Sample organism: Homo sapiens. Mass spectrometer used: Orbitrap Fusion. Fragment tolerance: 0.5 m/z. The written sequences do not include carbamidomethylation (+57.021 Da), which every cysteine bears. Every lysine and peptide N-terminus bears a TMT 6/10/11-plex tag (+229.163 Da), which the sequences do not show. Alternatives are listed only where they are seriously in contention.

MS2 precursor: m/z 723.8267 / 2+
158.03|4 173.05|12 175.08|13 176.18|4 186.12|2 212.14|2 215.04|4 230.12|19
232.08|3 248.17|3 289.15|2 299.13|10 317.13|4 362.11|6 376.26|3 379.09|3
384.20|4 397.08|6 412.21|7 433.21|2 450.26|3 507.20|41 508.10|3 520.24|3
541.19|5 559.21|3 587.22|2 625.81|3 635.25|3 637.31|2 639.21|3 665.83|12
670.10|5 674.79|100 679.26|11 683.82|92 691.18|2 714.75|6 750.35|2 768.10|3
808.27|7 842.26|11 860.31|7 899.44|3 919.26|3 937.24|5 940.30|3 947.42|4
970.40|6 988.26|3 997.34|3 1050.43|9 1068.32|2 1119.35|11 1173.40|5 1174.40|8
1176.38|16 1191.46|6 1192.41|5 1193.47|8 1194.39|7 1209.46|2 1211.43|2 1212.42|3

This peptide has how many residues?
11 residues in total.

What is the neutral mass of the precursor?
Evaluating 2 × (m/z − 1.00728) gives 1445.639 Da.

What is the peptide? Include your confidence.
S(ph)IEEGDGAFGR [99%]

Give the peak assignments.
y1-NH3 158.03, y1 175.08, y2-NH3 215.04, y2 232.08, y3-NH3 362.11, y3 379.09, b1 397.08, b2-H3PO4 412.21, y4-NH3 433.21, y4 450.26, y5 507.20, y5 iso1 508.10, b3-H3PO4 541.19, b3 639.21, precursor-H3PO4++ 674.79, y7 679.26, precursor-H2O++ 714.75, b4-H2O 750.35, y8 808.27, b6-H3PO4 842.26, b7-H3PO4 899.44, y9-H2O 919.26, b6 940.30, b8-H3PO4 970.40, b7 997.34, y10 1050.43, b8 1068.32, b10-H3PO4 1174.40

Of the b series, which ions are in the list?
b1, b3, b6, b7 and b8.